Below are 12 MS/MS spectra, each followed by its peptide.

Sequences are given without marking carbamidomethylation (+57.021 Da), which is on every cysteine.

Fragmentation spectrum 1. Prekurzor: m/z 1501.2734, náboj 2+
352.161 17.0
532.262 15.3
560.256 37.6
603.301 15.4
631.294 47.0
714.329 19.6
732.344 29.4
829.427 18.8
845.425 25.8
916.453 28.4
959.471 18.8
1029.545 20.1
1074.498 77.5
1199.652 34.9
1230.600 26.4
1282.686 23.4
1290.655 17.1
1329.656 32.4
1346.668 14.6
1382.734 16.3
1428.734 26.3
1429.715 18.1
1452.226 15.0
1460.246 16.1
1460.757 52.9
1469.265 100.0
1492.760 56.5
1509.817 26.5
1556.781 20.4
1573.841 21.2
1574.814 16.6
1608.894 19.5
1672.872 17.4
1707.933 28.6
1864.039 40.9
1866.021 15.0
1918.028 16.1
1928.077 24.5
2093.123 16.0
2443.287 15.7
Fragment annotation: 352.161: b3 | 532.262: a5 | 560.256: b5 | 603.301: a6 | 631.294: b6 | 714.329: b7-H2O | 732.344: b7 | 829.427: y7 | 845.425: b8 | 916.453: y8 | 959.471: b9 | 1029.545: y9 | 1074.498: b10 | 1199.652: y11 | 1230.600: b12 | 1282.686: y12-CH4SO | 1329.656: b13 | 1346.668: y12 | 1428.734: b14 | 1469.265: precursor-CH4SO^2+ | 1492.760: precursor-NH3^2+ | 1509.817: y14-CH4SO | 1556.781: b15 | 1672.872: y15 | 1864.039: y18-CH4SO | 2093.123: y20-CH4SO
ID: HVDAHATLNDGVVVQVM[+15.9949]GLLSNNNQALR
Confidence: 0.99
Cleavages seen: 16 of 27
Protein: Ras GTPase-activating protein-binding protein 1 (G3BP1, Q13283)
Precursor neutral mass: 3000.532 Da

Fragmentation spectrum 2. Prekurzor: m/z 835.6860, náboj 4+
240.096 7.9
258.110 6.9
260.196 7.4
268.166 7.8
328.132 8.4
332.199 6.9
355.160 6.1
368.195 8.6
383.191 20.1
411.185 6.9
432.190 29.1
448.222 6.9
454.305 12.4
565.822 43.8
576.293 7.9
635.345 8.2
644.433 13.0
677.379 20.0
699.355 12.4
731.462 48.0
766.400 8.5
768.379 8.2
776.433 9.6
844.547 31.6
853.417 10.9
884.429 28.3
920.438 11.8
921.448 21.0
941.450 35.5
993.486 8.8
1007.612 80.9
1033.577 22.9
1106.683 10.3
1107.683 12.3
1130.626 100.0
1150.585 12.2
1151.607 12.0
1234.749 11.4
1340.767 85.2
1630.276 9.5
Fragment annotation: 260.196: y2 | 268.166: int. PGL | 355.160: int. DAPA | 368.195: b5-CH4SO | 383.191: int. PAVD | 411.185: int. PPTD | 432.190: b5 | 644.433: y6 | 699.355: b8 | 731.462: y7 | 844.547: y8 | 884.429: b10 | 941.450: b11 | 1007.612: y9 | 1106.683: y10 | 1107.683: y10 iso1 | 1151.607: y22^2+ | 1234.749: y11
ID: LGGGM[+15.9949]PGLGQGPPTDAPAVDTAEQVYISSLALLK
Confidence: 0.90
Cleavages seen: 12 of 33
Protein: 26S proteasome non-ATPase regulatory subunit 14 (PSMD14, O00487)
Precursor neutral mass: 3338.715 Da

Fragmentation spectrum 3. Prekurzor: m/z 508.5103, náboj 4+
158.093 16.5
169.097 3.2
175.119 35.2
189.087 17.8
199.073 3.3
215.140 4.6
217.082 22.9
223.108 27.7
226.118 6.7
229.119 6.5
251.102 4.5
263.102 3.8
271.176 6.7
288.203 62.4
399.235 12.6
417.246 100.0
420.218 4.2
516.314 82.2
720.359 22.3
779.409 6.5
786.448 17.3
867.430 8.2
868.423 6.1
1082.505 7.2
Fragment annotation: 158.093: y1-NH3 | 175.119: y1 | 189.087: a2 | 199.073: b2-H2O | 217.082: b2 | 223.108: int. SY-CO | 229.119: int. VE | 251.102: int. SY | 263.102: int. DF | 271.176: y2-NH3 | 288.203: y2 | 399.235: y3-H2O | 417.246: y3 | 516.314: y4 | 720.359: b6 | 786.448: y7 | 867.430: b7 | 1082.505: b9
ID: SELKDFFQSYGNVVELR
Confidence: 0.99
Cleavages seen: 9 of 16
Protein: Ras GTPase-activating protein-binding protein 1 (G3BP1, Q13283)
Precursor neutral mass: 2030.012 Da

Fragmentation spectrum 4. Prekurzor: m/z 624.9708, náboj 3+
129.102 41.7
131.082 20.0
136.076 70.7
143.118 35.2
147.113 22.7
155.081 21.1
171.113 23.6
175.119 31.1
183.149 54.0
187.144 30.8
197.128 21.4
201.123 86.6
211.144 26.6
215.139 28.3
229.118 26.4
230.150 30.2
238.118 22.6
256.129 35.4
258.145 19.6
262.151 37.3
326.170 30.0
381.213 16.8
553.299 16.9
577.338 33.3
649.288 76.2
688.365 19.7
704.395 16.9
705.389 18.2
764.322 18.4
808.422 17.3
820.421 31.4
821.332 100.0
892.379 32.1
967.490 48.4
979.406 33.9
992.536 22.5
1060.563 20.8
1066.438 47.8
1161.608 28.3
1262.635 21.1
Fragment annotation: 175.119: y1 | 201.123: a2 | 229.118: b2 | 238.118: int. PGT-H2O | 256.129: int. PGT | 262.151: y2 | 326.170: b3 | 649.288: y6 | 764.322: y7 | 821.332: y8 | 892.379: y9 | 979.406: y10 | 1066.438: y11
ID: DLPIPGTISSAGDGNSESR
Confidence: 0.99
Cleavages seen: 10 of 18
Protein: Helicase SRCAP (SRCAP, Q6ZRS2)
Precursor neutral mass: 1871.891 Da

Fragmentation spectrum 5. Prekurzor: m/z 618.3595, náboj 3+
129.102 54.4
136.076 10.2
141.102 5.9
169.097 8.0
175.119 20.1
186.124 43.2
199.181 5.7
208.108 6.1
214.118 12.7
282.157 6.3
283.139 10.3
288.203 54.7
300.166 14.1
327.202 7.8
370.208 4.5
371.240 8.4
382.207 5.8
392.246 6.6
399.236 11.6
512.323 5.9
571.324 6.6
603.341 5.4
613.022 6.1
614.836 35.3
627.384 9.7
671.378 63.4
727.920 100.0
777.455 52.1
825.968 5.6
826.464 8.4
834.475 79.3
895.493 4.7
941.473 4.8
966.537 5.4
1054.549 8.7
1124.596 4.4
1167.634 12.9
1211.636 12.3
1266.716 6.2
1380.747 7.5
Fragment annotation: 169.097: b2-NH3 | 175.119: y1 | 186.124: b2 | 214.118: int. NV | 282.157: b3-H2O | 283.139: b3-NH3 | 288.203: y2 | 300.166: b3 | 327.202: int. NVI | 371.240: a4 | 382.207: b4-NH3 | 392.246: y6^2+ | 399.236: b4 | 512.323: b5 | 571.324: y10^2+ | 614.836: y11^2+ | 627.384: y5 | 671.378: y12^2+ | 727.920: y13^2+ | 777.455: y14^2+ | 825.968: y15-NH3^2+ | 826.464: y15-NH3^2+ iso1 | 834.475: y15^2+ | 895.493: y7-NH3 | 966.537: y8-NH3 | 1124.596: y10-NH3 | 1211.636: y11-NH3
ID: GKNVIISSAAERPLEIR
Confidence: 0.99
Cleavages seen: 10 of 16
Protein: Ribonuclease P protein subunit p30 (RPP30, P78346)
Precursor neutral mass: 1852.057 Da

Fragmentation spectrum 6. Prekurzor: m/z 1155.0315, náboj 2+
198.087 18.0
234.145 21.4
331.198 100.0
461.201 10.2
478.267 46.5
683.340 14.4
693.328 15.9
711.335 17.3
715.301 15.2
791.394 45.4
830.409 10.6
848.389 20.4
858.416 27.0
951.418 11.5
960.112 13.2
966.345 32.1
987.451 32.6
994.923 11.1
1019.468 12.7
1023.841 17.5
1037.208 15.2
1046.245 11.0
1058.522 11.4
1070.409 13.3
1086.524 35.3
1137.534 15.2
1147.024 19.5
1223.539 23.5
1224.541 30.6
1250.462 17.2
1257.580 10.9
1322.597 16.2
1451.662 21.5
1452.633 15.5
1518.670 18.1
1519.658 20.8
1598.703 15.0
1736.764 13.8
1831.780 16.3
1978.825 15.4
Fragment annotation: 198.087: b3-H2O | 234.145: y2 | 331.198: y3 | 461.201: int. PSEF | 478.267: y4 | 693.328: b8-H2O | 711.335: b8 | 791.394: y7 | 858.416: b9 | 951.418: y8 | 987.451: b10 | 1058.522: a11 | 1086.524: b11 | 1223.539: y11 | 1224.541: y11 iso1 | 1257.580: b13 | 1322.597: y12 | 1451.662: y13 | 1518.670: b15 | 1598.703: y14 | 1831.780: b18 | 1978.825: b19
ID: GSAVATSHFEVGNTCPSEFPSK
Confidence: 0.90
Cleavages seen: 10 of 21
Protein: PHD finger protein 3 (PHF3, Q92576)
Precursor neutral mass: 2308.048 Da

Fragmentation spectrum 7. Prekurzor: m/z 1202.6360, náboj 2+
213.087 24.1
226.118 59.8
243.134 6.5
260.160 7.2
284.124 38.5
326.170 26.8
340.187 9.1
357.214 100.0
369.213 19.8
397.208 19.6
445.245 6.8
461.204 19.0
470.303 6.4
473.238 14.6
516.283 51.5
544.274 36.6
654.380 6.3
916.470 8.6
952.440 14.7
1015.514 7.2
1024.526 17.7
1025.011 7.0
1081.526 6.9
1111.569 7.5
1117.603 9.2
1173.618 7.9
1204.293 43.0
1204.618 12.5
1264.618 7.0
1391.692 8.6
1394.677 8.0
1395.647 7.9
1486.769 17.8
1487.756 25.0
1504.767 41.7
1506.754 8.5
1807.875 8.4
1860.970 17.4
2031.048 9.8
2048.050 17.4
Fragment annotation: 243.134: y2-NH3 | 260.160: y2 | 284.124: b3 | 326.170: int. PDL | 340.187: y3-NH3 | 357.214: y3 | 369.213: a4 | 397.208: b4 | 461.204: int. FPTD | 470.303: y4 | 473.238: int. PDLF | 516.283: a5 | 544.274: b5 | 1015.514: b18-H2O^2+ | 1024.526: b18^2+ | 1394.677: b12 | 1860.970: y16 | 2031.048: b18-NH3 | 2048.050: b18
ID: APDLFPTDFKFDTPVDKLPQL
Confidence: 0.90
Cleavages seen: 7 of 20
Protein: Transcription initiation factor IIB (GTF2B, Q00403)
Precursor neutral mass: 2403.257 Da

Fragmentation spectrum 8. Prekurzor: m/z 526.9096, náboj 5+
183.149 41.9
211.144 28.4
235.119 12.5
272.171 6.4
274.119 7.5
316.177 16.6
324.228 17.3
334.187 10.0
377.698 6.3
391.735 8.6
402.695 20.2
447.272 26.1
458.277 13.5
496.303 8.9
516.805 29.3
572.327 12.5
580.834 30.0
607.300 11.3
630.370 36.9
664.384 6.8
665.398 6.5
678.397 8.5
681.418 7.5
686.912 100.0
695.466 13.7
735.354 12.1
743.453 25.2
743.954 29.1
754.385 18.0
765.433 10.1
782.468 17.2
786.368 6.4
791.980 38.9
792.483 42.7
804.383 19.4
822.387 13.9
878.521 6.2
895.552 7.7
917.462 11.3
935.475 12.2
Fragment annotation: 183.149: int. LP-CO | 211.144: int. LP | 235.119: b2 | 272.171: y2 | 316.177: b3-H2O | 324.228: int. LLP | 334.187: b3 | 391.735: y7^2+ | 402.695: b7-H2O^2+ | 447.272: b4 | 458.277: y12^3+ | 516.805: y9^2+ | 572.327: y10-NH3^2+ | 580.834: y10^2+ | 607.300: b5 | 630.370: y11^2+ | 664.384: y6-NH3 | 678.397: y12-NH3^2+ | 681.418: y6 | 686.912: y12^2+ | 735.354: b6 | 743.453: y13^2+ | 743.954: y13^2+ iso1 | 765.433: y7-NH3 | 782.468: y7 | 791.980: y14^2+ | 792.483: y14^2+ iso1 | 804.383: b7-H2O | 822.387: b7 | 878.521: y8-NH3 | 895.552: y8 | 917.462: b8-H2O | 935.475: b8
ID: HPVLCQSLLPILVQHITGPVRPR
Confidence: 0.99
Cleavages seen: 17 of 22
Protein: Myb-binding protein 1A (MYBBP1A, Q9BQG0)
Precursor neutral mass: 2629.512 Da

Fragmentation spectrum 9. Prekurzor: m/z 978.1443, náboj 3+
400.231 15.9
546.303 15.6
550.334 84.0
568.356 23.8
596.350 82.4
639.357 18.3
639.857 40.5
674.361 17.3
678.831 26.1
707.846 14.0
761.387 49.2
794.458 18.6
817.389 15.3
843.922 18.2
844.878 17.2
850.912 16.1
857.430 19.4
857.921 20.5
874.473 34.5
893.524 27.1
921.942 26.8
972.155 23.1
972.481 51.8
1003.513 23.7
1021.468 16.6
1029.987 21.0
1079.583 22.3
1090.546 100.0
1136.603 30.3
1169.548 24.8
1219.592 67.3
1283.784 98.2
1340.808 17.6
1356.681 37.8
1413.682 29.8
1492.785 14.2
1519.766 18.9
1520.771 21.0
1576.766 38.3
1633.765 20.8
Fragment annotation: 400.231: b4 | 546.303: y6 | 568.356: a6 | 596.350: b6 | 674.361: y7 | 678.831: y13^2+ | 761.387: y8 | 794.458: b8 | 817.389: y16^2+ | 857.430: b17^2+ | 874.473: y9 | 893.524: b9 | 921.942: b18^2+ | 972.155: precursor-H2O^3+ | 972.481: precursor-NH3^3+ | 1003.513: y10 | 1021.468: b20-NH3^2+ | 1029.987: b20^2+ | 1079.583: b11 | 1090.546: y11 | 1136.603: b12 | 1219.592: y12 | 1356.681: b14 | 1413.682: y14 | 1519.766: b15 | 1520.771: b15 iso1 | 1576.766: b16 | 1633.765: y16
ID: RATAPVPTVGEGYGYGHESELSQASAAAR
Confidence: 0.99
Cleavages seen: 17 of 28
Protein: RNA-binding protein 4 (RBM4, Q9BWF3)
Precursor neutral mass: 2931.411 Da

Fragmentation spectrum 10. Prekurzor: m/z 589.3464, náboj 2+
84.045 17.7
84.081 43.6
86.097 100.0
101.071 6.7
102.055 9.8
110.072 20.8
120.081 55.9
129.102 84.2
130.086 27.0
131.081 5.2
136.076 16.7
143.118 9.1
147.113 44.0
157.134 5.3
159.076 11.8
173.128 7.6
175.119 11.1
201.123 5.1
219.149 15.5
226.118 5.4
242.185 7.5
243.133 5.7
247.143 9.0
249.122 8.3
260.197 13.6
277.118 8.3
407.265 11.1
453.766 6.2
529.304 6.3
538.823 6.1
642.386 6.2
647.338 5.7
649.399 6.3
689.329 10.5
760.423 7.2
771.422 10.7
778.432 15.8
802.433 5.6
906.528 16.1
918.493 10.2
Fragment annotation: 84.045: Imm-E-H2O | 84.081: Imm-K-NH3 | 86.097: Imm-L/I | 102.055: Imm-E | 120.081: Imm-F | 129.102: y1-H2O | 130.086: y1-NH3 | 131.081: a2 | 147.113: y1 | 159.076: b2 | 242.185: y2-H2O | 243.133: int. EL | 249.122: int. EF-CO | 260.197: y2 | 277.118: int. EF | 407.265: y3 | 453.766: y7^2+ | 529.304: b5 | 538.823: y9^2+ | 642.386: b6 | 649.399: y5 | 760.423: y6-H2O | 771.422: b7 | 778.432: y6 | 906.528: y7 | 918.493: b8
ID: TGLKELEFLK
Confidence: 0.99
Cleavages seen: 9 of 9
Protein: Serine/threonine-protein kinase PRP4 homolog (PRP4K, Q13523)
Precursor neutral mass: 1176.678 Da

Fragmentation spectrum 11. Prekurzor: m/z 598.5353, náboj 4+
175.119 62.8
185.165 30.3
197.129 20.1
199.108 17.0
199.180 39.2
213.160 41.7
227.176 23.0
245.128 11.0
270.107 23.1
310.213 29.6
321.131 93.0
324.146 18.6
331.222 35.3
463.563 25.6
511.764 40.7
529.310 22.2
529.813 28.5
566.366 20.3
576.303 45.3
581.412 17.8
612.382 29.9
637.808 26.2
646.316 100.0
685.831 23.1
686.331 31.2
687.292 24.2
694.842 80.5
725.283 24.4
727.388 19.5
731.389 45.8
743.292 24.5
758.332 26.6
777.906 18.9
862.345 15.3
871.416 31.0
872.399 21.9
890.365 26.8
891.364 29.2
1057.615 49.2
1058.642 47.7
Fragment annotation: 175.119: y1 | 270.107: int. PGD | 324.146: b2 | 331.222: y2 | 463.563: y12^3+ | 511.764: y8^2+ | 637.808: y11-NH3^2+ | 646.316: y11^2+ | 685.831: y12-H2O^2+ | 686.331: y12-NH3^2+ | 694.842: y12^2+ | 725.283: b6-H2O | 743.292: b6 | 890.365: b7 | 891.364: b7 iso1
ID: WHTCSAFLPPGDFLVCGDRR
Confidence: 0.90
Cleavages seen: 8 of 19
Protein: tRNA (34-2'-O)-methyltransferase regulator WDR6 (WDR6, Q9NNW5)
Precursor neutral mass: 2390.112 Da

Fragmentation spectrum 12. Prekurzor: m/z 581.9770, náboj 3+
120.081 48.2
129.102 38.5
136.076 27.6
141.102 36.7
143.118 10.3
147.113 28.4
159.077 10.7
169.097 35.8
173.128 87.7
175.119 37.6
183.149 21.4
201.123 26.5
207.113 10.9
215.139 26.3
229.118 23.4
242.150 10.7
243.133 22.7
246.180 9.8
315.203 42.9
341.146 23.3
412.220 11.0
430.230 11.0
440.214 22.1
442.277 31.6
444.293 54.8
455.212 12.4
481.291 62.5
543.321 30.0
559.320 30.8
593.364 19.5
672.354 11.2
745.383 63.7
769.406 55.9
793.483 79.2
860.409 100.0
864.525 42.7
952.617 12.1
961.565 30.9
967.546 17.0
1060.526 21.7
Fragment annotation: 175.119: y1 | 341.146: b4-H2O | 440.214: b5-H2O | 444.293: y4 | 559.320: y5 | 745.383: y7 | 860.409: y8 | 1060.526: y10
ID: EATGVLLSIDGEDGIVR
Confidence: 0.90
Cleavages seen: 6 of 16
Protein: Transcription elongation factor SPT5 (SUPT5H, O00267)
Precursor neutral mass: 1742.909 Da

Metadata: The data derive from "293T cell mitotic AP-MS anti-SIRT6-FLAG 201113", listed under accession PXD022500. Sample from Homo sapiens. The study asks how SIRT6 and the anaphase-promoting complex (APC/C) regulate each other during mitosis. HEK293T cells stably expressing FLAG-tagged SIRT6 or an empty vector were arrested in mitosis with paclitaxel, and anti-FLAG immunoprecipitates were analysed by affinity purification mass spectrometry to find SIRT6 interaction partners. Paclitaxel-arrested 293T cells lysed, anti-FLAG immunoprecipitation, SDS-PAGE, in-gel tryptic digestion; nano-LC C18 120 min gradient, Q Exactive HF-X DDA, ion trap CID MS/MS; Sequest HT/Proteome Discoverer and SAINT scoring. Recorded for this sample: strain: HEK293T; material: cells; treatment: paclitaxel (mitotic arrest); time: mitosis; medium: DMEM with 10% fetal bovine serum; extract: anti-FLAG immunoprecipitation, in-gel digest. Protease used: trypsin. Fragmented using HCD.